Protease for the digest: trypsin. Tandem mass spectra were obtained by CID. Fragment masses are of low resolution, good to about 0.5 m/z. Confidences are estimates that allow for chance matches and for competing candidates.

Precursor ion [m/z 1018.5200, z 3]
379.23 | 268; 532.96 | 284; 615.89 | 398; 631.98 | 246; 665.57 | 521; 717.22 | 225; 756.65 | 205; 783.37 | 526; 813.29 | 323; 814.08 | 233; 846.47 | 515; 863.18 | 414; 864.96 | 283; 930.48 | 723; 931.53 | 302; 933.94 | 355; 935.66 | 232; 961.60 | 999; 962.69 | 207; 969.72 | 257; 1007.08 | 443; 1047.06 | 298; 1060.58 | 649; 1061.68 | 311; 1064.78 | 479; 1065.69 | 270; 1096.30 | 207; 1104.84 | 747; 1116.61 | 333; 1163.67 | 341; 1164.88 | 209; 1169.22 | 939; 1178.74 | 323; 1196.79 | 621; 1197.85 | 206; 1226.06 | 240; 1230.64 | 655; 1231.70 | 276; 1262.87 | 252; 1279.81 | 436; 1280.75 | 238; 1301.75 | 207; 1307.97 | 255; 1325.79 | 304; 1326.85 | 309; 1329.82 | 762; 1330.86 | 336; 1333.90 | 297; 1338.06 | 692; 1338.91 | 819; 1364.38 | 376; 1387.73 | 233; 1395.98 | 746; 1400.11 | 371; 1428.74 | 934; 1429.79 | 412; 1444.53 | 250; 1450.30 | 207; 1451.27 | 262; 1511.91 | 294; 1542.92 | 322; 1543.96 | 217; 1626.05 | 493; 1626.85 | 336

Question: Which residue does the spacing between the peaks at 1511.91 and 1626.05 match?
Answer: For a gap of 114.14, the match is asparagine (N), with residue mass 114.04.

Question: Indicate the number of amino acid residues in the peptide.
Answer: 25 residues in total.

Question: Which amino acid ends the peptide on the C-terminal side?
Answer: The residue is lysine (K).

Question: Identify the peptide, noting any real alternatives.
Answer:
1. R[Label:13C(6)15N(4)]PDYIGAFWNVVNWEK[Label:13C(6)15N(2)]VDELYNATK[Label:13C(6)15N(2)] [0.99]

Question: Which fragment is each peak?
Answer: b3 (379.23), b10++ (615.89), b11++ or b16+++ (665.57), y6 (717.22), y12++ (756.65), b7 (783.37), y13++ (813.29), y7 (846.47), y14++ (863.18), b14++ (864.96), b8 (930.48), b8 iso1 (931.53), y8 (961.60), y8 iso1 (962.69), y16++ (969.72), b17++ (1047.06), y9 (1060.58), y9 iso1 (1061.68), b18++ (1104.84), b9 (1116.61), b19++ (1169.22), y10 (1196.79), y10 iso1 (1197.85), b20++ (1226.06), b10 (1230.64), b10 iso1 (1231.70), a11 (1301.75), y11 (1325.79), y11 iso1 (1326.85), b11 (1329.82), b11 iso1 (1330.86), y22++ (1338.06), b22++ (1364.38), y23++ (1395.98), b23++ (1400.11), b12 (1428.74), b12 iso1 (1429.79), y24++ (1444.53), b24++ (1450.30), y12 (1511.91), b13 (1542.92), b13 iso1 (1543.96), y13 (1626.05)

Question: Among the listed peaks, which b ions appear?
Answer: b3, b7, b8, b9, b10, b11, b12, b13, b14, b17, b18, b19, b20, b22, b23 and b24.

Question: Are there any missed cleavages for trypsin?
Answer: Missed sites: 0.

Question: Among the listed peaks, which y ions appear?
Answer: y6, y7, y8, y9, y10, y11, y12, y13, y14, y16, y22, y23 and y24.